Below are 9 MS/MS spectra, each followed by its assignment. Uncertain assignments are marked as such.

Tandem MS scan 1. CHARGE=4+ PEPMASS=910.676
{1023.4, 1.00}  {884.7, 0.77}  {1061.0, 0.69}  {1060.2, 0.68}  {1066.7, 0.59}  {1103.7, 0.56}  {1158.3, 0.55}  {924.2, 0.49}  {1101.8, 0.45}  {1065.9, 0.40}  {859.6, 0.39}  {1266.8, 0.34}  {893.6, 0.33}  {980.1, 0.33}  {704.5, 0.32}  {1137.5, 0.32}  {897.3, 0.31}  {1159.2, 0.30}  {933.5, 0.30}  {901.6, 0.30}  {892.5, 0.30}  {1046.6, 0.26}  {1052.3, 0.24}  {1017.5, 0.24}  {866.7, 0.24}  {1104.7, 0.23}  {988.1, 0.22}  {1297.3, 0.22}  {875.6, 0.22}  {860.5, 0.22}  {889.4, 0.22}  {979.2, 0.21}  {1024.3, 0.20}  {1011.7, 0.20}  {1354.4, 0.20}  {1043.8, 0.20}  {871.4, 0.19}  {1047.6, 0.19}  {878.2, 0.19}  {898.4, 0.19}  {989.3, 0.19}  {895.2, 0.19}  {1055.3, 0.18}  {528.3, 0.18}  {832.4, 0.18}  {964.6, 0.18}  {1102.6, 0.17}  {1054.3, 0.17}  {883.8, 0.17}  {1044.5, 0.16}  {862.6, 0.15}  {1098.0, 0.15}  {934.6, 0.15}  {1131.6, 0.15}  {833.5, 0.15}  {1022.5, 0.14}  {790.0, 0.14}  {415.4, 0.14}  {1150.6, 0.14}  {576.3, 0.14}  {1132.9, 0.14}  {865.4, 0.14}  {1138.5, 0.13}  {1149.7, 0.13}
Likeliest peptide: ASATLQC[Carbamidomethyl]QEPNYYHC[Carbamidomethyl]LKDENGILTQQC[Carbamidomethyl]LQR via the M+1 peak
Posterior probability: 0.80
Could also be: ASATLQC[Carbamidomethyl]QEPNYYHC[Carbamidomethyl]LKDEN[Deamidated]GILTQQC[Carbamidomethyl]LQR (0.05)
Deamidation and a 13C precursor both add about 1 Da.
Observed mass: 3638.675 Da (M+1 peak)
Interpreted peaks for the first candidate: y4 = 576.3 | y5 = 704.5 | y6 = 832.4 | b22^3+ = 865.4 | y7 = 933.5 | y7 isotope = 934.6 | y24^3+ = 1023.4 | y8 = 1046.6 | y8 isotope = 1047.6 | y25^3+ = 1065.9 | y26^3+ = 1103.7 | y27^3+ = 1137.5 | b22^2+ = 1297.3

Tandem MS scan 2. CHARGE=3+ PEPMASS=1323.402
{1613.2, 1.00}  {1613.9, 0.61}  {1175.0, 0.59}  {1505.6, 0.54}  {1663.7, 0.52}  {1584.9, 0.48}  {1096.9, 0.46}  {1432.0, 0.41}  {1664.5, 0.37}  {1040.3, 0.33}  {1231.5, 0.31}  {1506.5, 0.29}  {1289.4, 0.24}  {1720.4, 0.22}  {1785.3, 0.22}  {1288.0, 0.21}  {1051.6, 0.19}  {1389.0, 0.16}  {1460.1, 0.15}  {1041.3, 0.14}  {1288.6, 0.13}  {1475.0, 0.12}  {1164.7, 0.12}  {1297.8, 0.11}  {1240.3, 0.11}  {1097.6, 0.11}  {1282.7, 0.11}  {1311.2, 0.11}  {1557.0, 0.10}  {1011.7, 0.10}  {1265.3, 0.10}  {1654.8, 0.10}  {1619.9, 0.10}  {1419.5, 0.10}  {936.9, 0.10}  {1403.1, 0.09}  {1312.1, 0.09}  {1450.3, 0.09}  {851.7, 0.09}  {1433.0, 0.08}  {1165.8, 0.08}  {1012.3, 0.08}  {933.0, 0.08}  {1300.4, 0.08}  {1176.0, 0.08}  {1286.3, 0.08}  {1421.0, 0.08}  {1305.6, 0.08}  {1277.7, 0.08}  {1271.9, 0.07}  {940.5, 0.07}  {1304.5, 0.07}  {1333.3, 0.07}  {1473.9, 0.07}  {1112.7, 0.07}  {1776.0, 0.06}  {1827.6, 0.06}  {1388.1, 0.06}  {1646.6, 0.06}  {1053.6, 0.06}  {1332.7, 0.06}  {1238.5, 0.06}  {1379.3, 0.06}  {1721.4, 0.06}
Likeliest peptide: LTNAELTGGTFSLSN[Deamidated]IGVIGGTYARPVILPPEVAIGALGK
Posterior probability: 0.60
Could also be: LTNAELTGGTFSLSNIGVIGGTYARPVILPPEVAIGALGK via the M+1 peak (0.15)
Observed mass: 3967.184 Da
Interpreted peaks for the first candidate: b10-H2O = 940.5 | y20^2+ = 1011.7 | y21^2+ = 1040.3 | y11 = 1051.6 | y22^2+ = 1096.9 | y12 = 1164.7 | y12 isotope = 1165.8 | y24^2+ = 1175.0 | y25^2+ = 1231.5 | b13-NH3 or y26^2+ = 1288.6 | b13 = 1305.6 | y28^2+ = 1389.0 | b28^2+ = 1403.1 | y29^2+ = 1432.0 | b29-H2O^2+ = 1450.3 | y15 = 1473.9 | y30^2+ = 1505.6 | y32^2+ = 1584.9 | y33^2+ = 1613.2 | y34^2+ = 1663.7 | y35^2+ = 1720.4 | y36-H2O^2+ = 1776.0 | y36^2+ = 1785.3

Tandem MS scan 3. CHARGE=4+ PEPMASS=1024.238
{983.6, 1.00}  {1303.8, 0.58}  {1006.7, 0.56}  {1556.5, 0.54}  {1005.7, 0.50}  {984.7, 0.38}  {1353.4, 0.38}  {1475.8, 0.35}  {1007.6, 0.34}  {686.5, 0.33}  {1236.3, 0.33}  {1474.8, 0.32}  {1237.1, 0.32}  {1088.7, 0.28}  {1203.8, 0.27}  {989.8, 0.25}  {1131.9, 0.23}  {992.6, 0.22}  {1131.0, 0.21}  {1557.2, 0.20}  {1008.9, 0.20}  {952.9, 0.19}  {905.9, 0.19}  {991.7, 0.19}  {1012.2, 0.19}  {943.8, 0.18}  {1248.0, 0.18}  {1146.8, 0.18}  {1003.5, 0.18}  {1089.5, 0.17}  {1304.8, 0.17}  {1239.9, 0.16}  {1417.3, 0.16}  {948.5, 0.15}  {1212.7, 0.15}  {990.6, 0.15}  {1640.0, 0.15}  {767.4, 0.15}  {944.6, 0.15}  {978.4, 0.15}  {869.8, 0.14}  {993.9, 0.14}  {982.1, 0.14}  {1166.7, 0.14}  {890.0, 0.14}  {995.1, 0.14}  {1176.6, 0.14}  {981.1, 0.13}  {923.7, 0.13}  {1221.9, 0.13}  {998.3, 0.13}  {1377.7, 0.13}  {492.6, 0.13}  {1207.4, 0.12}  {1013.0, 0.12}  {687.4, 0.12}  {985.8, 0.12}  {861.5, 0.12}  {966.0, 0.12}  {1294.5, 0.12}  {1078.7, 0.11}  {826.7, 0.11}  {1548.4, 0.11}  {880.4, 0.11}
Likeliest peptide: LAGILEPNDGTC[Carbamidomethyl]HLN[Deamidated]GEGYYTEAEVQDYPSIGQIIQK
Posterior probability: 0.70
Could also be: LAGILEPN[Deamidated]DGTC[Carbamidomethyl]HLNGEGYYTEAEVQDYPSIGQIIQK (0.10)
Positional isomers that this scan does not fully resolve.
Observed mass: 4092.923 Da
Interpreted peaks for the first candidate: y6 = 686.5 | y6 isotope = 687.4 | y9 = 983.6 | y9 isotope = 984.7 | b19^2+ = 1006.7 | b20^2+ = 1088.7 | y10 = 1146.8 | y31^3+ = 1166.7 | b24-H2O^2+ = 1294.5 | b24^2+ = 1303.8 | b25^2+ = 1353.4 | b26^2+ = 1417.3 | b27^2+ = 1474.8 | b28^2+ = 1556.5

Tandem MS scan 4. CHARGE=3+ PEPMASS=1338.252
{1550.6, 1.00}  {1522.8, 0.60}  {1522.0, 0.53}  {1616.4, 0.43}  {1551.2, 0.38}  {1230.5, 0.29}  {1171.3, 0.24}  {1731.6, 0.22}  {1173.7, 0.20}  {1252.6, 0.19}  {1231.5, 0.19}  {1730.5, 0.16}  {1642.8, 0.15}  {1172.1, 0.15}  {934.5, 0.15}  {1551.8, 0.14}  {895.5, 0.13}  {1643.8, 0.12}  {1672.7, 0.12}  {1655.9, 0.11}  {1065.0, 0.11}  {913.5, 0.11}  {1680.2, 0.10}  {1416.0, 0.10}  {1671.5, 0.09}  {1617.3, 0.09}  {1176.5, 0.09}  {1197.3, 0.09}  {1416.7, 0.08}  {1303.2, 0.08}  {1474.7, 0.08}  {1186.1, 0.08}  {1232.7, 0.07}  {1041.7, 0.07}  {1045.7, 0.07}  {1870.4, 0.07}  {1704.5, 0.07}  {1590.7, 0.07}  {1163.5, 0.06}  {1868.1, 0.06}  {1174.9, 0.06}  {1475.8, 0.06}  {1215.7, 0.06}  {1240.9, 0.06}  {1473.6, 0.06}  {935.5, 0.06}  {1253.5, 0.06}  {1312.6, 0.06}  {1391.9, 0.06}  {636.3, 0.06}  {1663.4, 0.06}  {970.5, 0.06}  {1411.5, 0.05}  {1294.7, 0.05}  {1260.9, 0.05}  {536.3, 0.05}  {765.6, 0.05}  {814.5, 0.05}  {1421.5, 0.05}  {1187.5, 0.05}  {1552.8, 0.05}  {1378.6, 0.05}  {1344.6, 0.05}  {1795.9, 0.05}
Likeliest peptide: EYMETQMGPDYYYGRPYPQ[Deamidated]PAMIGPYVYDMETR
Posterior probability: 0.30
Could also be: EYMETQMGPDYYYGRPYPQPAMIGPYVYDMETR via the M+1 peak (0.25)
Deamidation and a 13C precursor both add about 1 Da.
Observed mass: 4011.734 Da
Interpreted peaks for the first candidate: y4 = 536.3 | b5-H2O = 636.3 | y6 = 814.5 | y7-H2O or b7-H2O = 895.5 | y7 or b7 = 913.5 | b8 = 970.5 | y18^2+ = 1065.0 | y9 = 1173.7 | b19^2+ = 1186.1 | y30^3+ = 1197.3 | y10 = 1230.5 | y10 isotope = 1231.5 | y23^2+ = 1416.0 | y24^2+ = 1473.6 | y12 = 1474.7 | y12 isotope = 1475.8 | y25^2+ = 1522.0 | y26^2+ or b26^2+ = 1550.6 | y27^2+ = 1616.4 | y14 = 1642.8 | y14 isotope = 1643.8 | b13 or y28-H2O^2+ = 1671.5 | b28-H2O^2+ = 1672.7 | y28^2+ = 1680.2

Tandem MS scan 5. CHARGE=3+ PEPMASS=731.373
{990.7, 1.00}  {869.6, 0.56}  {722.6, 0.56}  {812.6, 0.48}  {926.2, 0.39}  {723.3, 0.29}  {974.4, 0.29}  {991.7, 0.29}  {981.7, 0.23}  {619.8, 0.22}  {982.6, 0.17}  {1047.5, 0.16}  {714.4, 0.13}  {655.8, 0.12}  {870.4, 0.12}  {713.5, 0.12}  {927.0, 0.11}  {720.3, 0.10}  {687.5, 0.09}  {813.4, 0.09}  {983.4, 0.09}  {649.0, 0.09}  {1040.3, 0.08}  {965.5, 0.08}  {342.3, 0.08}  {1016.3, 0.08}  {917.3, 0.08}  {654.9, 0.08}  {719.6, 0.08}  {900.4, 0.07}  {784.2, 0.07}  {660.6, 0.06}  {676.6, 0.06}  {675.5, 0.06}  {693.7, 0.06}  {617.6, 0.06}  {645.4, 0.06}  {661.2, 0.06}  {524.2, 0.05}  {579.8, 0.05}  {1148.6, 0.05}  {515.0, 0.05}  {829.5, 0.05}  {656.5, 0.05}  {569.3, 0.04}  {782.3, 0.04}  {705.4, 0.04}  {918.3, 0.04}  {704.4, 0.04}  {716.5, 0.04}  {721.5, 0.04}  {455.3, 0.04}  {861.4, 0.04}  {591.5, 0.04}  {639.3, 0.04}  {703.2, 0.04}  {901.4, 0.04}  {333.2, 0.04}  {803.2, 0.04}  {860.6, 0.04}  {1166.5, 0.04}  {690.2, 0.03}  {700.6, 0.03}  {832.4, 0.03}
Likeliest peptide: IVEINGTNIGNENHQQ[Deamidated]VVGR
Posterior probability: 0.40
Could also be: IVEINGTNIGNENHQ[Deamidated]QVVGR (0.40); IVEINGTNIGN[Deamidated]ENHQQVVGR (0.10); IVEINGTNIGNEN[Deamidated]HQQVVGR (0.05)
Positional isomers that this scan does not fully resolve.
Observed mass: 2191.097 Da
Interpreted peaks for the first candidate: b3 = 342.3 | b4 = 455.3 | b5 = 569.3 | y10^2+ = 591.5 | y11^2+ = 619.8 | y6 = 687.5 | y15^2+ = 812.6 | y16^2+ = 869.6 | y17^2+ = 926.2 | y18^2+ = 990.7 | y19^2+ = 1040.3

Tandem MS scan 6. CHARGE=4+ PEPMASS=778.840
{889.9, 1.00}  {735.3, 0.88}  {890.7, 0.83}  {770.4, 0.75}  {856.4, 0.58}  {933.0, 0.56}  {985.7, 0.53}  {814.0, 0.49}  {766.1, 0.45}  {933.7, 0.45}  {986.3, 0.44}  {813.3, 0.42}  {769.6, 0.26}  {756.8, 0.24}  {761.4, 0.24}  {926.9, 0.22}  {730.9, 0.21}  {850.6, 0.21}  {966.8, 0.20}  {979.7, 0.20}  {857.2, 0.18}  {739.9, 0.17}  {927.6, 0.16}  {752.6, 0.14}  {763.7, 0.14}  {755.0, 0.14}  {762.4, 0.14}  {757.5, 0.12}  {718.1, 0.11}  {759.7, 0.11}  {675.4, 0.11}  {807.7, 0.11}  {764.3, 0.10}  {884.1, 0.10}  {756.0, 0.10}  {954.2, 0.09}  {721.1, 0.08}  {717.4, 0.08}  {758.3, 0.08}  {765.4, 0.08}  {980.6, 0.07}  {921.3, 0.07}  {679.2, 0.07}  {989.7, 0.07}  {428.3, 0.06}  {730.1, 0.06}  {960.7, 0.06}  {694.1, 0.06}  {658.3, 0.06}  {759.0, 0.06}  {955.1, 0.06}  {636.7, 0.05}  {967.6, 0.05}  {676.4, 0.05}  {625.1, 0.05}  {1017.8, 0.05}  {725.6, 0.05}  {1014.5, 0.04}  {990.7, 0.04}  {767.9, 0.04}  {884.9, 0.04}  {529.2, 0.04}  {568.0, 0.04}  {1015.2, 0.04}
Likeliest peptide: ASGTETEN[Deamidated]GDATAGENKTENKTDDQQGQSK
Posterior probability: 0.65
Could also be: ASGTETENGDATAGEN[Deamidated]KTENKTDDQQGQSK (0.20)
Positional isomers that this scan does not fully resolve.
Observed mass: 3111.331 Da
Interpreted peaks for the first candidate: y6 = 675.4 | y13^2+ = 739.9 | y23^3+ = 813.3 | y24^3+ or b25^3+ = 856.4 | y25^3+ = 889.9 | b19^2+ or y26^3+ = 933.0 | y17^2+ = 954.2 | y27^3+ = 966.8 | y28^3+ = 985.7

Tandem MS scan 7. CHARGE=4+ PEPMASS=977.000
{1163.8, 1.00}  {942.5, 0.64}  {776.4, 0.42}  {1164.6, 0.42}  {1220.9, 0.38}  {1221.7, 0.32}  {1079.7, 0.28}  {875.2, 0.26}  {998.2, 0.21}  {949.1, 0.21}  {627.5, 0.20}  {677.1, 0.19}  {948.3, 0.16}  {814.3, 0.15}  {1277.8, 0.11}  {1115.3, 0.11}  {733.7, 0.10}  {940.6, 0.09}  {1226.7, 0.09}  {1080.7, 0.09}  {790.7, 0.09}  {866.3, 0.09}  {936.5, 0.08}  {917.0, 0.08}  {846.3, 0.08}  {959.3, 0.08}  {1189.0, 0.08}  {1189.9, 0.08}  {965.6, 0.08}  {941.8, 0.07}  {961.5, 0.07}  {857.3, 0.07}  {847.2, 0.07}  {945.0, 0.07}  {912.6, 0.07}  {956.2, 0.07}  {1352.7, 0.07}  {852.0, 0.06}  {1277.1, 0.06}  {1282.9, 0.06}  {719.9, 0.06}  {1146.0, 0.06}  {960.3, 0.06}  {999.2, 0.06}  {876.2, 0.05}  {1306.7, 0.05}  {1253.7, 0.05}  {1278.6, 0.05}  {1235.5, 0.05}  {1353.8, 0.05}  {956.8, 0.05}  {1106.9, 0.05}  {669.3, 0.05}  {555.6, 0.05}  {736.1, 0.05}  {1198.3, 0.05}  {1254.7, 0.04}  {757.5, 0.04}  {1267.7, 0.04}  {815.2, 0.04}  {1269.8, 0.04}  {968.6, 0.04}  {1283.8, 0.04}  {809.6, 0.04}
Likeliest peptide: ELPDEDKIELAVINPAYVMGPVIN[Deamidated]GSM[Oxidation]STSSEVVKR
Posterior probability: 0.40
Observed mass: 3903.971 Da
Interpreted peaks: b11^2+ = 627.5 | b12^2+ = 677.1 | b13^2+ = 733.7 | y22^3+ = 776.4 | b14^2+ = 790.7 | y23^3+ = 814.3 | y18^2+ = 948.3 | y19^2+ = 998.2 | y20^2+ = 1079.7 | y21^2+ = 1115.3 | y22^2+ = 1163.8 | y23^2+ = 1220.9 | y11 = 1226.7 | b11 = 1253.7 | b11 isotope = 1254.7 | y24^2+ = 1277.1 | b12 = 1352.7 | b12 isotope = 1353.8

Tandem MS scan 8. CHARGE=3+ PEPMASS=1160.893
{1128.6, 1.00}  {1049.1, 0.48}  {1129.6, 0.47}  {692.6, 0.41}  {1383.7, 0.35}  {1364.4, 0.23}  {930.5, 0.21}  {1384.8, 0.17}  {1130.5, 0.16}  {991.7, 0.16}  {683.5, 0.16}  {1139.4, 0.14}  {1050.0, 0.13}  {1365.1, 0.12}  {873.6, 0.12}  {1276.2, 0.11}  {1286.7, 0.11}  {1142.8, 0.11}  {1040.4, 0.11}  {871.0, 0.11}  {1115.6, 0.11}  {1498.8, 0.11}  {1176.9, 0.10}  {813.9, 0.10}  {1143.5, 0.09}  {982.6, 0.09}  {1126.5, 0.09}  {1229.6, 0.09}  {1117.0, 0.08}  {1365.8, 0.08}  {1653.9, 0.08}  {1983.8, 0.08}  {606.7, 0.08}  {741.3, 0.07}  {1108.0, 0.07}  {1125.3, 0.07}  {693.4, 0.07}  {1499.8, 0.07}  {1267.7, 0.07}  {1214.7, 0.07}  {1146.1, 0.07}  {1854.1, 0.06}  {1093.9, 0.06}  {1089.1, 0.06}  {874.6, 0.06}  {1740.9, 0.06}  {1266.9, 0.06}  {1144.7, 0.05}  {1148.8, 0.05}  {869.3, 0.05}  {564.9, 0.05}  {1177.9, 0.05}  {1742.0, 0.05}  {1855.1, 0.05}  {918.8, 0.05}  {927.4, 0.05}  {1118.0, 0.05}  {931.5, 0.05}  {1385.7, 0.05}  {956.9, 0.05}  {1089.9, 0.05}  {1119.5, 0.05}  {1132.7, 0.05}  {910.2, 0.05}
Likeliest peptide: LATEQSEEQVLHMEDLQDPGTPTGPPLEYVR via the M+1 peak
Posterior probability: 0.90
PTMs: none; Molecular formula: C150H235N39O54S; Observed mass: 3479.657 Da (M+1 peak)
Interpreted peaks: y10^2+ = 564.9 | b12^2+ = 683.5 | y13^2+ = 692.6 | b7-H2O = 741.3 | y7 = 873.6 | y7 isotope = 874.6 | b16^2+ = 927.4 | y8 = 930.5 | y8 isotope = 931.5 | b17-H2O^2+ = 982.6 | b17^2+ = 991.7 | b18^2+ = 1049.1 | b10 = 1115.6 | b20-H2O^2+ or y30-H2O^3+ = 1117.0 | y20^2+ or b20^2+ = 1126.5 | y10 = 1128.6 | y10 isotope = 1129.6 | b21^2+ = 1176.9 | y11 = 1229.6 | y12 = 1286.7 | b12 or y13-H2O = 1365.8 | y13 = 1383.7 | y13 isotope = 1384.8 | y14 = 1498.8 | y14 isotope = 1499.8 | b15 = 1740.9 | b15 isotope = 1742.0

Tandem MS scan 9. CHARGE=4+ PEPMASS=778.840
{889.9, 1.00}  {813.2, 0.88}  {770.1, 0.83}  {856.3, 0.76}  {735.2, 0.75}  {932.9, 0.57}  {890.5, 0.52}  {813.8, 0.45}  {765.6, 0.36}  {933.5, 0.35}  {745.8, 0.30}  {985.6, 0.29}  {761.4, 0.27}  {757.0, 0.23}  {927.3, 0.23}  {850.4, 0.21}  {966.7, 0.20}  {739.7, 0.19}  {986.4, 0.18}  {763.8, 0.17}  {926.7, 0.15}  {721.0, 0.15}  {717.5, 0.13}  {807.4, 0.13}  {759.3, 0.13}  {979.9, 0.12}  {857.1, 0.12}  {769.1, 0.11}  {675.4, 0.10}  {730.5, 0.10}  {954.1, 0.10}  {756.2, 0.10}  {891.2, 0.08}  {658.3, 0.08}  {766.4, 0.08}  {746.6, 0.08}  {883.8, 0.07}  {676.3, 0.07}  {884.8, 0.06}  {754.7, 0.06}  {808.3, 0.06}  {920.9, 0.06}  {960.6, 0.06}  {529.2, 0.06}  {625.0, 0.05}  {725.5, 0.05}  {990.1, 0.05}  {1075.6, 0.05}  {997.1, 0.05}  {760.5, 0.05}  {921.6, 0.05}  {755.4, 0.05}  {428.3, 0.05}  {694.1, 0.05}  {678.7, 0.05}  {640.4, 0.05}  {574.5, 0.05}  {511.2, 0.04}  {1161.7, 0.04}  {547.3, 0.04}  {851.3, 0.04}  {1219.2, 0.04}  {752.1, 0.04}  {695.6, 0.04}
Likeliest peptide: ASGTETEN[Deamidated]GDATAGENKTENKTDDQQGQSK
Posterior probability: 0.75
Could also be: ASGTETENGDATAGEN[Deamidated]KTENKTDDQQGQSK (0.10)
Positional isomers that this scan does not fully resolve.
Observed mass: 3111.331 Da
Interpreted peaks for the first candidate: y11^2+ = 625.0 | y6 = 675.4 | y20^3+ = 717.5 | y23^3+ = 813.2 | b24^3+ = 813.8 | y24^3+ or b25^3+ = 856.3 | y25^3+ = 889.9 | b19^2+ or y26^3+ = 932.9 | y17^2+ = 954.1 | y27^3+ = 966.7 | y28^3+ = 985.6 | y20^2+ = 1075.6 | y22^2+ = 1161.7 | y23^2+ = 1219.2

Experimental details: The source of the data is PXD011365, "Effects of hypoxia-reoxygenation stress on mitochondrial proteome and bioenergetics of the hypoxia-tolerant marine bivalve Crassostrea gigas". organism=Magallana gigas. Gill mitochondria isolated; total proteins separated by 1D PAGE and in-gel trypsin digested (LTQ Orbitrap Classic), or phosphoproteins enriched with Pro-Q Diamond, short 1D PAGE cleanup, in-gel digestion, StageTips; C18 nanoLC, data-dependent CID MS/MS on LTQ Orbitrap Velos. The sample was digested using trypsin. The fragment scans are low resolution (about ±0.5 m/z).